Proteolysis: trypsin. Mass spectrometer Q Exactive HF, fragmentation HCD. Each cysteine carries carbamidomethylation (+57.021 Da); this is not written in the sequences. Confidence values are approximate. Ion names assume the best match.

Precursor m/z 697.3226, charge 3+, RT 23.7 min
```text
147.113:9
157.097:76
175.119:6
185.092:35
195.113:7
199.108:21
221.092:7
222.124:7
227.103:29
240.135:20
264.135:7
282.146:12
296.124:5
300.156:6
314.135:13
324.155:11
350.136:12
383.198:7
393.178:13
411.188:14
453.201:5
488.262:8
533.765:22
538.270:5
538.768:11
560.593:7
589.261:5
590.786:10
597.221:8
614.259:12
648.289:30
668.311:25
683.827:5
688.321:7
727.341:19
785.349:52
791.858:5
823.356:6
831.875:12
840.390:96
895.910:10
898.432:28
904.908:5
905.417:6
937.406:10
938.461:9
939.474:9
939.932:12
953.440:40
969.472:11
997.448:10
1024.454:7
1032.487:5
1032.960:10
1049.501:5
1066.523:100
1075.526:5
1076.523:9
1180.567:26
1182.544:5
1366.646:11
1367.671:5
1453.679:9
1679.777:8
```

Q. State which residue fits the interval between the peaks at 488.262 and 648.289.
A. The separation is 160.027, consistent with cysteine (C) with carbamidomethylation at residue mass 160.031.

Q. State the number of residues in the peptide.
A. Its length is 18 residues.

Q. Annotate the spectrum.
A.
- 157.10: a(2)
- 175.12: y(1)
- 185.09: b(2)
- 195.11: int. PP
- 199.11: int. PE-CO
- 227.10: int. PE
- 264.14: b(3)-H2O
- 282.15: b(3)
- 296.12: int. PES-H2O
- 314.14: int. PES
- 324.16: int. PPE
- 393.18: y(6)^2
- 411.19: b(4)
- 453.20: int. PEPE
- 488.26: y(4)
- 533.77: y(9)^2
- 590.79: y(10)^2
- 614.26: int. PESWN
- 648.29: y(5)
- 668.31: y(17)^3
- 683.83: y(11)^2
- 727.34: y(12)^2
- 785.35: y(6)
- 791.86: y(13)^2
- 831.88: y(14)-NH3^2
- 840.39: y(14)^2
- 895.91: y(15)-H2O^2
- 898.43: y(7)
- 904.91: y(15)^2
- 905.42: y(15)^2 M+1
- 953.44: y(16)^2
- 969.47: y(8)
- 1049.50: y(9)-NH3
- 1066.52: y(9)
- 1180.57: y(10)
- 1366.65: y(11)
- 1453.68: y(12)
- 1679.78: y(14)

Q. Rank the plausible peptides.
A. SPPEPESWNPALHCQQGR
ID confidence: secure, 99%
Other candidates: none